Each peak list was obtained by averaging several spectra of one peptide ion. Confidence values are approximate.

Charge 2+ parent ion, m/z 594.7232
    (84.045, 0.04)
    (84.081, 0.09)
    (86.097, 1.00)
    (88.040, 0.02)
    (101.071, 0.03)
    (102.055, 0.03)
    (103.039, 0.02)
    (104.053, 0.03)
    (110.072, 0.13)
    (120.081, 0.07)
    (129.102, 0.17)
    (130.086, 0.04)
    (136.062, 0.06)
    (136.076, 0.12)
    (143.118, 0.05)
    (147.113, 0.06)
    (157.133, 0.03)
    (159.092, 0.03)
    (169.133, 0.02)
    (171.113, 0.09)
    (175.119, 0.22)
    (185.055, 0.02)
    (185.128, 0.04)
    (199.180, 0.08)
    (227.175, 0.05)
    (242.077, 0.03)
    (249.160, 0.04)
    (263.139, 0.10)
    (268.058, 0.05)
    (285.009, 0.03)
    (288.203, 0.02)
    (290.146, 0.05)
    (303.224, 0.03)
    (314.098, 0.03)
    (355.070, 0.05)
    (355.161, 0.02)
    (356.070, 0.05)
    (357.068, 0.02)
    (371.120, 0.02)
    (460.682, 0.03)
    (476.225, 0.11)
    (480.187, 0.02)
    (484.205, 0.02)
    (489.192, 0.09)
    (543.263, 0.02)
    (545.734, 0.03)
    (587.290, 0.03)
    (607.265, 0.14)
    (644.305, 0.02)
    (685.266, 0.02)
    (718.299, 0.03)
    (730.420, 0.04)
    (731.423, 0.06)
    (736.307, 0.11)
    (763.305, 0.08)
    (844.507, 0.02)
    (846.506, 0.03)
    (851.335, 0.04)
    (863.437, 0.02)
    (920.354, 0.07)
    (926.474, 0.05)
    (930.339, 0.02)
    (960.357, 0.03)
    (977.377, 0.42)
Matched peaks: y1 +R (175.119) | y2 +D (290.146) | y3 +W (476.225) | y4 +M (607.265) | y5 +E (736.307) | y6 +D (851.335) | b2 +IG (171.113) | y5-H2O (718.299) | y7-H3PO4 (920.354) | y7-H3PO4++ (460.682) | y8-H3PO4 (977.377) | y8-H3PO4++ (489.192) | b4-H3PO4 (355.161) | b5-H3PO4 (484.205) | a2 (143.118) | prec-H3PO4++ (545.734) | Imm-E-H2O (84.045) | Imm-L/I (86.097) | Imm-D (88.040) | Imm-E (102.055) | Imm-M (104.053) | Imm-W (159.092)
Proposed peptide: IGS(+79.97)DEMWDR - 99%
Chemical formula: C46H70N13O20PS
Monoisotopic mass: 1187.4318 Da
Species: Escherichia coli
Order not fixed by the main ion series: I1-G2

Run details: Sample from Escherichia coli. Precursors were fragmented using HCD.